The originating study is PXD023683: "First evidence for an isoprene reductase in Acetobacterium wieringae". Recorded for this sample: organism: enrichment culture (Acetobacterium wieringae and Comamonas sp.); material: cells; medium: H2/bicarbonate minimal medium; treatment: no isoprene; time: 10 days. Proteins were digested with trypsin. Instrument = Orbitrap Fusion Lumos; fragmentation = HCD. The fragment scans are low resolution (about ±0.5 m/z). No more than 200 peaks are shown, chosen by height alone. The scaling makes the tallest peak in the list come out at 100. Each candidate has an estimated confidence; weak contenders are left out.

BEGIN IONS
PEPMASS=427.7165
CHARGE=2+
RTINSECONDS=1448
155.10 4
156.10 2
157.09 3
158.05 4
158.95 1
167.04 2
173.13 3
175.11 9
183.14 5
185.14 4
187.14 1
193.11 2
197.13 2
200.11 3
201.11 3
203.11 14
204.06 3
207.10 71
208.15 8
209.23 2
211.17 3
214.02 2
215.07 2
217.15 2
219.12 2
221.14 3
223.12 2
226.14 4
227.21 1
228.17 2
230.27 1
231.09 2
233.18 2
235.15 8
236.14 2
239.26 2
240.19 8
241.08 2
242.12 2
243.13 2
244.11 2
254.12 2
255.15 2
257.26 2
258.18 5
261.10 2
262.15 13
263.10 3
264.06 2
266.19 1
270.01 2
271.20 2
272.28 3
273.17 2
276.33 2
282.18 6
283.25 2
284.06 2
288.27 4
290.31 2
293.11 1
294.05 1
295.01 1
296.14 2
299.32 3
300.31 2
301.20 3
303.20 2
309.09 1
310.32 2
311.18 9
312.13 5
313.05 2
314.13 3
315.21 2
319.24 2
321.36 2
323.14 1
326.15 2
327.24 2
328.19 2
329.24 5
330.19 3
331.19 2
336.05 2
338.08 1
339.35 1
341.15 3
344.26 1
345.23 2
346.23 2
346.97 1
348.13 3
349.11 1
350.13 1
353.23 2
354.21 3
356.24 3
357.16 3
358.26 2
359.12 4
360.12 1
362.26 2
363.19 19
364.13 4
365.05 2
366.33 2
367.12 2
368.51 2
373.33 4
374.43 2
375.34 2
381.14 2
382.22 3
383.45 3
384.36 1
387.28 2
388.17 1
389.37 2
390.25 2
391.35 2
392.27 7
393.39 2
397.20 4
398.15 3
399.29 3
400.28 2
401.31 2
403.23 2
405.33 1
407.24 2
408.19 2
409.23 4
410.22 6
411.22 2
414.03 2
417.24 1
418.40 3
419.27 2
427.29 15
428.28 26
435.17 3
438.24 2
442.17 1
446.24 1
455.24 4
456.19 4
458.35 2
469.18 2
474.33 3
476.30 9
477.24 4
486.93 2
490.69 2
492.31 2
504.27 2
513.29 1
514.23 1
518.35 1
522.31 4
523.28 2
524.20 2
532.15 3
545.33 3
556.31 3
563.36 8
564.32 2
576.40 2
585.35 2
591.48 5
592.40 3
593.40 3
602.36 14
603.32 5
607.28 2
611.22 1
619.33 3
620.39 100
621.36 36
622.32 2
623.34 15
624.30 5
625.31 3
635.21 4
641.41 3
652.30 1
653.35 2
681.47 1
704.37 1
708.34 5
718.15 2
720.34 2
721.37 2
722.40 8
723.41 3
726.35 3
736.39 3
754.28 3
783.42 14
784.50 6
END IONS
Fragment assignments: 262.15 y2 +DK, 363.19 y3 +T, 476.30 y4 +L, 563.36 y5 +S, 620.39 y6 +G, 783.42 y7 +Y, 235.15 b2 +AY, 593.40 b6, 708.34 b7 +D, 545.33 y5-H2O, 602.36 y6-H2O, 207.10 a2, 364.13 y3 iso1, 564.32 y5 iso1, 621.36 y6 iso1, 784.50 y7 iso1
Match: AYGSLTDK 0.99
Matched intensity: 37%
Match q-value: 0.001
Precursor neutral mass: 853.418 Da
Residues whose order the peaks leave open: none